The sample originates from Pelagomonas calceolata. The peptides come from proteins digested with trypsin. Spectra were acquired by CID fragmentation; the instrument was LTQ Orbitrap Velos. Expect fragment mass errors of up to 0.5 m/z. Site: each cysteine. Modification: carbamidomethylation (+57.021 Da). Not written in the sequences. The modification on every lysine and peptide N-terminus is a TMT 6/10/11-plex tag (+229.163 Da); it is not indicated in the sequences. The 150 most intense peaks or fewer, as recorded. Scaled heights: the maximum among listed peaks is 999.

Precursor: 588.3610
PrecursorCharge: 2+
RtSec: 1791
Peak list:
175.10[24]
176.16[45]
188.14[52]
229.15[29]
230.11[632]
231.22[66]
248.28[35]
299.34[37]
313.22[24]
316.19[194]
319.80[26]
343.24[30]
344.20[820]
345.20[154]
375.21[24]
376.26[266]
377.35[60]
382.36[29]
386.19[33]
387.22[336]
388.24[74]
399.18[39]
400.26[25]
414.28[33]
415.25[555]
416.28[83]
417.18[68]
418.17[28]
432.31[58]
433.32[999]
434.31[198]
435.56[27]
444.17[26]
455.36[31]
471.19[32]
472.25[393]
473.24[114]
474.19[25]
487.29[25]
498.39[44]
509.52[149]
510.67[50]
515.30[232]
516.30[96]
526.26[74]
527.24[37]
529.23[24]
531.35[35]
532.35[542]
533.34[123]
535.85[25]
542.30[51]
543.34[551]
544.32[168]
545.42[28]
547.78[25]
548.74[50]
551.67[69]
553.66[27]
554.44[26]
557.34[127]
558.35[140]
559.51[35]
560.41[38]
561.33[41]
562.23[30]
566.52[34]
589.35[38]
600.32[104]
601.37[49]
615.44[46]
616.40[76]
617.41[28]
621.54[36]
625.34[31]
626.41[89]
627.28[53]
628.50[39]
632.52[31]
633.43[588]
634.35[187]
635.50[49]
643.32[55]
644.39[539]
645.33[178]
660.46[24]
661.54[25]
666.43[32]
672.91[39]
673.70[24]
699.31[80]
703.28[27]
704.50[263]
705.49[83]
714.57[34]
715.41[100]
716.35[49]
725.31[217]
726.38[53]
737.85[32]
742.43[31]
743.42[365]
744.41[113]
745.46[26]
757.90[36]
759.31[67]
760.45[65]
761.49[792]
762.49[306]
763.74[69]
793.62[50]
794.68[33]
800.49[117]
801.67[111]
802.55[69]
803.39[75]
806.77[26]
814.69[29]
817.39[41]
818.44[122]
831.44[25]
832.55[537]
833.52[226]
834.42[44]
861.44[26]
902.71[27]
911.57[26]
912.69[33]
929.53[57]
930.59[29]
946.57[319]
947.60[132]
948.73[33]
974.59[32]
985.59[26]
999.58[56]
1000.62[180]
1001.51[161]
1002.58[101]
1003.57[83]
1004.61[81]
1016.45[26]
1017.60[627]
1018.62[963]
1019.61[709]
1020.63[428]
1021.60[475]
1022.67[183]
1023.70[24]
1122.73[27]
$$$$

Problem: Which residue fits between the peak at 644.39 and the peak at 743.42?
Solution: The peaks are 99.03 apart, matching valine (V) with residue mass 99.07.

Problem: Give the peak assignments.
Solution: 376.26 [y(1) +K]; 433.32 [y(2) +G]; 532.35 [y(3) +V]; 633.43 [y(4) +T]; 704.50 [y(5) +A]; 761.49 [y(6) +G]; 832.55 [y(7) +A]; 344.20 [b(1) +N]; 415.25 [b(2) +A]; 472.25 [b(3) +G]; 543.34 [b(4) +A]; 644.39 [b(5) +T]; 743.42 [b(6) +V]; 800.49 [b(7) +G]; 615.44 [y(4)-H2O]; 455.36 [b(3)-NH3]; 526.26 [b(4)-NH3]; 626.41 [b(5)-H2O]; 316.19 [a(1)]; 387.22 [a(2)]; 715.41 [a(6)]; 515.30 [a(4) or y(3)-NH3]; 377.35 [y(1) 13C]; 434.31 [y(2) 13C]; 473.24 [b(3) 13C]; 533.34 [y(3) 13C]; 544.32 [b(4) 13C]; 634.35 [y(4) 13C]; 645.33 [b(5) 13C]; 705.49 [y(5) 13C]; 762.49 [y(6) 13C]; 833.52 [y(7) 13C]

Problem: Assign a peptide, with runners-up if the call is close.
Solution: NAGATVGK, near certain

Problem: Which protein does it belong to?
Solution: PseI/NeuA/B-like domain-containing protein (PCAL00307_LOCUS9098, A0A6S8TKI6), residues 140 to 147; number of other genes with the same peptide: 2.